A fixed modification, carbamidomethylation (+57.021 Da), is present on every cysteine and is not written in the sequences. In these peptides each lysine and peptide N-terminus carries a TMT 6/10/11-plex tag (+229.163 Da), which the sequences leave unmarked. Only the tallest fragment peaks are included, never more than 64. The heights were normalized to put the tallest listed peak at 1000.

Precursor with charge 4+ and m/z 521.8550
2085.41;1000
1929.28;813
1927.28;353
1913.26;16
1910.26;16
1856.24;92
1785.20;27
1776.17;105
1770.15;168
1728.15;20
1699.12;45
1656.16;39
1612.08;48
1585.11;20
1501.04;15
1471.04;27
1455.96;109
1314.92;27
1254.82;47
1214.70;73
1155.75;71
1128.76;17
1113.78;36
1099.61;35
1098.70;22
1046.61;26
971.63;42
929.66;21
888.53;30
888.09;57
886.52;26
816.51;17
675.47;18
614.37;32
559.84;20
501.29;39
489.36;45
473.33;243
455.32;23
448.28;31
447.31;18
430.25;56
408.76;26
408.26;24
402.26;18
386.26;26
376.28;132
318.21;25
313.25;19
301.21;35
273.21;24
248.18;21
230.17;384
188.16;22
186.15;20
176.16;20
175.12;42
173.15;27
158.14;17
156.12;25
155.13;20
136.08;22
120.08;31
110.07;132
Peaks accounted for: 230.17 is cleaved tag, 273.21 is a1, 301.21 is b1, 376.28 is y1, 402.26 is a2, 430.25 is b2, 455.32 is y2-H2O, 473.33 is y2, 501.29 is b3, 614.37 is b4, 929.66 is y4, 971.63 is b5, 1113.78 is y6, 1155.75 is b7, 1254.82 is b8, 1471.04 is y7, 1612.08 is b9
Match: AEAIKALVKPK - near certain
Formula: C86[13C]16H178N18[15N]4O22; Monoisotopic mass: 2083.3904 Da; Intensity explained: 25%; Backbone bonds with an ion: 9 of 10; Protein's organism: Homo sapiens; Order taken from the database: A6-L7

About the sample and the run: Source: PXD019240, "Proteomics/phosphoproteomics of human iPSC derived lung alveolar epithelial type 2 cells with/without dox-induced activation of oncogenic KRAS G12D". The sample derives from Homo sapiens. Experimental condition: strain: iPSC line with NKX2-1 GFP and SFTPC tdTomato reporters; material: iPSC-derived alveolar epithelial type 2 cells; genotype: doxycycline-inducible KRAS G12D in AAVS1; extract: whole proteome; tmt mix: doxycycline vs vehicle. Protease: trypsin. The experiment used Q Exactive HF-X as its mass spectrometer. The peak lists were processed by MaxQuant, which moves fragments of known charge to their 1+ m/z.